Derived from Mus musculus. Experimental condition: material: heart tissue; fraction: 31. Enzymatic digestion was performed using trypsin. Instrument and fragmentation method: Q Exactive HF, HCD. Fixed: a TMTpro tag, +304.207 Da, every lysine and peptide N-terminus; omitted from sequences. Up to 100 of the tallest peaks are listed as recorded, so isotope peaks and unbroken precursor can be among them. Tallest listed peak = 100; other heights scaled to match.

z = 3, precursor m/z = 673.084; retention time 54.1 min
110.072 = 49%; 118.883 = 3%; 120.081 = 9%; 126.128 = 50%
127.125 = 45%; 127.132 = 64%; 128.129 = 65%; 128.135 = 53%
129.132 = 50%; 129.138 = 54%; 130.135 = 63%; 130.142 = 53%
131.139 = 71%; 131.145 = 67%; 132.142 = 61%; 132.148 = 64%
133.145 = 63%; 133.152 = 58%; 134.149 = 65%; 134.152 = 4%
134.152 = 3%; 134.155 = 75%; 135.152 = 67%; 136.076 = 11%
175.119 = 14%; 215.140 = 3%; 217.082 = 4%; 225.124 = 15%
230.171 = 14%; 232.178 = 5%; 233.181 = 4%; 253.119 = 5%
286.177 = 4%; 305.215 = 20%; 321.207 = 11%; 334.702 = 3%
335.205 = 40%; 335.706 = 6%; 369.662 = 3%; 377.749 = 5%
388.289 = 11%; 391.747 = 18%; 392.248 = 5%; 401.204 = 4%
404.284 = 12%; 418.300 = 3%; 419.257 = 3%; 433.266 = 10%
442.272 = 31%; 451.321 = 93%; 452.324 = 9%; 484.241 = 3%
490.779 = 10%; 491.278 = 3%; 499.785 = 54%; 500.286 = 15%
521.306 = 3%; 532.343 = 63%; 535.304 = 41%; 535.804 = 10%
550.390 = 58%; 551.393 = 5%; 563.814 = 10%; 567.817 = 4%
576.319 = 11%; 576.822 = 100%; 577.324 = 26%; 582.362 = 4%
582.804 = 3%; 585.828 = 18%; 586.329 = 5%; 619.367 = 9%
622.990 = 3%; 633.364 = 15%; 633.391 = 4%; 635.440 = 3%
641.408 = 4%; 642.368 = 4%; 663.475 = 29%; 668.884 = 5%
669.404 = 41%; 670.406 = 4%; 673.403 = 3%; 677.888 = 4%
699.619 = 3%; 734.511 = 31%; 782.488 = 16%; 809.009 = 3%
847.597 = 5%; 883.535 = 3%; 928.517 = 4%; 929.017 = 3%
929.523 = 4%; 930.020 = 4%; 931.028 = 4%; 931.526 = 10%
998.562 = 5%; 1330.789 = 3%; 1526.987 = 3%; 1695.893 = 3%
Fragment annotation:
- 576.82: b8-H2O++
- 451.32: y1
- 134.16: reporter
- 131.14: reporter
- 135.15: reporter
- 131.15: reporter
- 134.15: reporter
- 128.13: reporter
- 132.15: reporter
- 127.13: reporter
- 130.14: reporter
- 133.15: reporter
- 532.34: b2
- 132.14: reporter
- 133.15: reporter
- 550.39: y2
- 499.79: b6++
- 129.14: reporter
- 128.14: reporter
- 130.14: reporter
- 129.13: reporter
- 126.13: reporter
- 110.07: imm(H)
- 127.13: reporter
- 669.40: b3
- 535.30: b7++
- 335.21: b3++
- 442.27: b5++
- 734.51: y4
- 663.48: y3
- 577.32: b8-H2O++ 13C
- 305.22: cleaved tag
- 391.75: b4++
- 585.83: b8++
- 782.49: b4
- 500.29: b6++ 13C
- 633.36: b9-H2O++
- 404.28: b1
- 535.80: b7++ 13C
- 490.78: b6-H2O++
- 433.27: b5-H2O++
- 452.32: y1 13C
- 335.71: b3++ 13C
- 668.88: b10-H2O++
- 847.60: y5
- 392.25: b4++ 13C
- 586.33: b8++ 13C
- 998.56: b6
- 551.39: y2 13C
- 217.08: int(TD)
- 670.41: b3 13C
- 677.89: b10++
- 134.15: reporter
- 286.18: int(ATL)
- 641.41: a3
- 401.20: int(ITDA)
- 642.37: b9++
- 134.15: reporter
- 883.54: b5
- 215.14: int(IT)
- 491.28: b6-H2O++ 13C
Peptide candidates:
- VQHITDATLAIVK | confident
Elemental formula: C79[13C]14H159N19[15N]4O25
Theoretical neutral mass: 2016.2229 Da
Explained intensity: 90%
Protein's organism: Mus musculus